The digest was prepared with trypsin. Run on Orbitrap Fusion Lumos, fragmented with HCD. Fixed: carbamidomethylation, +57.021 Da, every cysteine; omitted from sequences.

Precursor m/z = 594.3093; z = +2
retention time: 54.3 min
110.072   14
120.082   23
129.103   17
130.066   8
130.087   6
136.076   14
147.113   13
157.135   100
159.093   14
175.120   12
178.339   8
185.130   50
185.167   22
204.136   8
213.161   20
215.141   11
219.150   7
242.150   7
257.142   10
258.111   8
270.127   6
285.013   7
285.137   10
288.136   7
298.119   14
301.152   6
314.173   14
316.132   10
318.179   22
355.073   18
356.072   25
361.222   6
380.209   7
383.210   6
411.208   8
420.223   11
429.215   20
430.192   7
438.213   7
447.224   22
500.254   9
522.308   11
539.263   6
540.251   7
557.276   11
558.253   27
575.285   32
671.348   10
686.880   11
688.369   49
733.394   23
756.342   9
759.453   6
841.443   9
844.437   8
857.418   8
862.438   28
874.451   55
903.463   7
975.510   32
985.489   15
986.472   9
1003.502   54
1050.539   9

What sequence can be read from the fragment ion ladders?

The neutral mass is 1186.604 Da for the 2+ precursor at m/z 594.3093.

y ladder from the C-terminus, baseline water + proton = 19.018:
y1 147.113: +128.095 = K
y2 204.136: +57.023 = G
y3 318.179: +114.043 = N
y4 447.224: +129.045 = E
y5 575.285: +128.061 = Q
y6 688.369: +113.084 = L/I
y7 874.451: +186.082 = W
y8 1003.502: +129.051 = E
How far from the last y ion to MH+? 184.11 = a gap consistent with A + L/I

Take a proton (1.007) as the start and read the b series from the N-terminus:
b2 185.130: +184.123 = a gap consistent with A + L/I
b3 314.173: +129.043 = E
b4 500.254: +186.081 = W

Sequence with mass gaps: [gap 184.123]EWLQENGK. Leu and Ile weigh the same, so both are written L.

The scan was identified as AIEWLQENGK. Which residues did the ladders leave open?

184.123 Da is AI, whose residues add up to 184.121.
Peptide mass: 1186.598 Da (calculated).

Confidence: very high
What each peak is: {"129.103": "y1-18", "130.087": "y1-17", "147.113": "y1", "157.135": "a2", "159.093": "imm(W)", "185.130": "b2", "204.136": "y2", "242.150": "LQ internal", "258.111": "QE internal", "288.136": "EW-28 internal", "298.119": "EW-18 internal", "301.152": "y3-17", "314.173": "b3", "316.132": "EW internal", "318.179": "y3", "429.215": "y4-18", "430.192": "y4-17", "447.224": "y4", "500.254": "b4", "557.276": "y5-18", "558.253": "y5-17", "575.285": "y5", "671.348": "y6-17", "688.369": "y6", "857.418": "y7-17", "874.451": "y7", "985.489": "y8-18", "986.472": "y8-17", "1003.502": "y8"}